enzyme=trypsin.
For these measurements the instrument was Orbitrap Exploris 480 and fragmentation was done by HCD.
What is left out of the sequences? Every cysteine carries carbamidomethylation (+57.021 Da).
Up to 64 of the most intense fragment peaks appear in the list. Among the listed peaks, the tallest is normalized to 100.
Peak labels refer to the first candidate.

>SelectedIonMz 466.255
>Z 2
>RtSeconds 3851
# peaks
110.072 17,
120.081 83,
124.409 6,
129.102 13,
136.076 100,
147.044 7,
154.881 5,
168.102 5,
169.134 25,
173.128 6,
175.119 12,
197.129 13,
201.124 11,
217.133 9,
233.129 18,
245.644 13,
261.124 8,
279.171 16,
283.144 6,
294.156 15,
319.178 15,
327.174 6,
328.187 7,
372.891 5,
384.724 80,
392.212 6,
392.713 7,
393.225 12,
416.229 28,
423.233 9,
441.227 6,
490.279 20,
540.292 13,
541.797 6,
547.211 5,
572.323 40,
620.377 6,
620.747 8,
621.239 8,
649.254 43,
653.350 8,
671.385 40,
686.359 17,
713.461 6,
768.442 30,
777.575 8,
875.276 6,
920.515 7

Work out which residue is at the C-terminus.
L/I = leucine or isoleucine.

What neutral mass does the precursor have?
930.495 Da, where the mass equals 2 times (m/z − 1.00728).

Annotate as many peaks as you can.
279.171 -> y2, 416.229 -> y3, 572.323 -> y5, 671.385 -> y6, 768.442 -> y7, 384.724 -> y7^2+, 261.124 -> b2, 653.350 -> b6, 327.174 -> b6^2+, 233.129 -> a2, 169.134 -> int. PV-CO, 197.129 -> int. PV, 294.156 -> int. GVH, 393.225 -> int. VGVH, 441.227 -> int. GVHF, 490.279 -> int. PVGVH, 110.072 -> imm(H), 120.081 -> imm(F), 136.076 -> imm(Y)

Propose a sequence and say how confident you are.
1. YPVGVHFL, 0.95

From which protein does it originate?
Adenosylhomocysteinase (Ahcy, P50247), residues 379 to 386 (other genes whose proteins hold it: 3).

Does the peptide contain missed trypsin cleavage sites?
None were missed.

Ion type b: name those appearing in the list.
b2 and b6.

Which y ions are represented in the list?
y2, y3, y5, y6 and y7.